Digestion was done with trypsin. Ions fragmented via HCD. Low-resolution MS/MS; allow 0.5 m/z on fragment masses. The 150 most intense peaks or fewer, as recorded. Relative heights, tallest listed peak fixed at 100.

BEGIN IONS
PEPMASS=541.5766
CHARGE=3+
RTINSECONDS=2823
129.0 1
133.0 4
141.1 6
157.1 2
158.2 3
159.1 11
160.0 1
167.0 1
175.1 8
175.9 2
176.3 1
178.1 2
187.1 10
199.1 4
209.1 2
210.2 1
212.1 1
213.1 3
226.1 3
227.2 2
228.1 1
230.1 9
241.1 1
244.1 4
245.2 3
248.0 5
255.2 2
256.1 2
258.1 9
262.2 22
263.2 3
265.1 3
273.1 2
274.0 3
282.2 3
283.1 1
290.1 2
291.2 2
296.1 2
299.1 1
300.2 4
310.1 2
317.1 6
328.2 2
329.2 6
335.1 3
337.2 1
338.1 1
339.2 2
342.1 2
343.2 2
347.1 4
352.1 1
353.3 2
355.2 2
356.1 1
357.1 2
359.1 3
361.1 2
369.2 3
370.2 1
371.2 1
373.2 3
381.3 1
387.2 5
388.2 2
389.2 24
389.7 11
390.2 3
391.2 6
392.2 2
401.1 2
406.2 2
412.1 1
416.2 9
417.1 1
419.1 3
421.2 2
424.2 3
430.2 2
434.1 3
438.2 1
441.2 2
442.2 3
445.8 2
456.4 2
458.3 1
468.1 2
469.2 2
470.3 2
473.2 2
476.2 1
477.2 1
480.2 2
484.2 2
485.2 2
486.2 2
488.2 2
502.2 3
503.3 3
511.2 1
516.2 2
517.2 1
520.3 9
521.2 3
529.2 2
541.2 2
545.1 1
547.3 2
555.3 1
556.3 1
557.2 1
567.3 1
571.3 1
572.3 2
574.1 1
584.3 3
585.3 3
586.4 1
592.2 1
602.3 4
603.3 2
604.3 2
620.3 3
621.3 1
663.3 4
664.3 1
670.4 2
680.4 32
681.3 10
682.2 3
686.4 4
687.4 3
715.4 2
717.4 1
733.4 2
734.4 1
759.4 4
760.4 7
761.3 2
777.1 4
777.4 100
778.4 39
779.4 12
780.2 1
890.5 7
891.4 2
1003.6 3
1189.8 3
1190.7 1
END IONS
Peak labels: {"175.1": "y1 +R", "262.2": "y2 +S", "391.2": "y3 +E", "520.3": "y4 +E", "680.4": "y5 +C[Carbamidomethyl]", "777.4": "y6 +P", "389.2": "y6 2+", "890.5": "y7 +L", "1003.6": "y8 +L", "1189.8": "y10 +SV", "187.1": "b2 +GE", "274.0": "b3 +S", "434.1": "b4 +C[Carbamidomethyl]", "620.3": "b6 +SV", "244.1": "y2-H2O", "373.2": "y3-H2O", "663.3": "y5-NH3", "256.1": "b3-H2O", "416.2": "b4-H2O", "159.1": "a2", "417.1": "b4-H2O 13C", "621.3": "b6 13C", "664.3": "y5-NH3 13C", "681.3": "y5 13C", "778.4": "y6 13C", "891.4": "y7 13C", "1190.7": "y10 13C"}
Ranked matches:
1. GESC[Carbamidomethyl]SVLLPC[Carbamidomethyl]EESR: confident
Chemical formula: C64H107N19O26S2; Bonds covered: 11 of 13